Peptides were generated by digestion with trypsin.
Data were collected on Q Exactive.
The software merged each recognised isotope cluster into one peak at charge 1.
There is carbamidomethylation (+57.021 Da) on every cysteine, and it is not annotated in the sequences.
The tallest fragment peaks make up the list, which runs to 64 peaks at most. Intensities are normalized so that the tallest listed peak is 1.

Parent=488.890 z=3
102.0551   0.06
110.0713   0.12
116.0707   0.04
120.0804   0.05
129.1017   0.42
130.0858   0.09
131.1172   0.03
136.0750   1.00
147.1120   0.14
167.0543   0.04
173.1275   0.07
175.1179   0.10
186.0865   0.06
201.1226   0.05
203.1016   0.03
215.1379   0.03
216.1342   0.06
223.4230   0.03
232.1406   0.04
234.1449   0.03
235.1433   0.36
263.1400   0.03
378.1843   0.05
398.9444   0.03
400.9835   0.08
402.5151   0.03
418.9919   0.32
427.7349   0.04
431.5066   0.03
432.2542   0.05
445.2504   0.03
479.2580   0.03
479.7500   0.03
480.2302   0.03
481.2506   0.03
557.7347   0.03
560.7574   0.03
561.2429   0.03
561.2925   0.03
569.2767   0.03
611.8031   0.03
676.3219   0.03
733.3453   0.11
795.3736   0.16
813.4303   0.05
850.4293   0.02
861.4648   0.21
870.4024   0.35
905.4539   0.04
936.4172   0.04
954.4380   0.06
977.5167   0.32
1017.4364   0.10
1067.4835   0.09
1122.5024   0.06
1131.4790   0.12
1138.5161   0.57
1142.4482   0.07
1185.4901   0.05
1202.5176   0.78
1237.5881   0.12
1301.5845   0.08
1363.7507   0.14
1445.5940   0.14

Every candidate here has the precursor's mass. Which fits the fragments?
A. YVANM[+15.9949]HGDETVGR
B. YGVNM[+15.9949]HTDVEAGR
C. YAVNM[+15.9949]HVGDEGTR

A, which is YVANM[+15.9949]HGDETVGR. Matched fragment ions of the b and y series: 12 for A, 3 for B and 6 for C.

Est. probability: 0.99
Marked peaks:
y1 +R	175.1179
y2 +G	232.1406
y4 +TV	432.2542
y5 +E	561.2925
y6 +D	676.3219
y7 +G	733.3453
y8 +H	870.4024
y9 +M[+15.9949]	1017.4364
y10 +N	1131.4790
y11 +A	1202.5176
y12 +V	1301.5845
b2 +YV	263.1400
y10-64	1067.4835
y10-17^2	557.7347
y11-64	1138.5161
y11-17	1185.4901
y12-64	1237.5881
a2	235.1433
int. TV-28	173.1275
int. AN	186.0865
int. TV	201.1226
imm. E	102.0551
imm. H	110.0713
imm. Y	136.0750